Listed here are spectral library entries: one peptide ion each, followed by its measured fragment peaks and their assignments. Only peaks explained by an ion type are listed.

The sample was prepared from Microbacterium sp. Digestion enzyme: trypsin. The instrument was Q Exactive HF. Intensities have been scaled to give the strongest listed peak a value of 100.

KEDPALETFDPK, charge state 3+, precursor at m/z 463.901
102.055	9	E immonium
120.081	11	F immonium
129.102	21	y1-H2O
147.112	20	y1
226.154	9	y2-H2O
244.165	100	y2
373.169	9	b3
470.223	6	b4
541.261	28	b5
607.310	6	y5
654.344	7	b6
736.354	7	y6
Estimated confidence: 0.99

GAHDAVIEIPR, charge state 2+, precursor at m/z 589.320
110.072	100	H immonium
248.114	29	b3-H2O
253.093	29	int HD
266.125	59	b3
385.258	20	y3
551.260	21	b6
627.385	72	y5
726.450	37	y6
797.484	31	y7
912.514	96	y8
Estimated confidence: 0.99

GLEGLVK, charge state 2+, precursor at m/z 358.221
72.081	9	V immonium
84.081	3	K-NH3 immonium
86.097	46	L/I immonium
102.056	2	E immonium
129.102	9	y1-H2O
130.086	6	y1-NH3
143.118	100	a2
147.112	11	y1
171.113	18	b2
187.071	3	int EG
246.182	10	y2
300.155	9	b3
416.286	7	y4
527.315	3	y5-H2O
545.326	17	y5
Estimated confidence: 0.90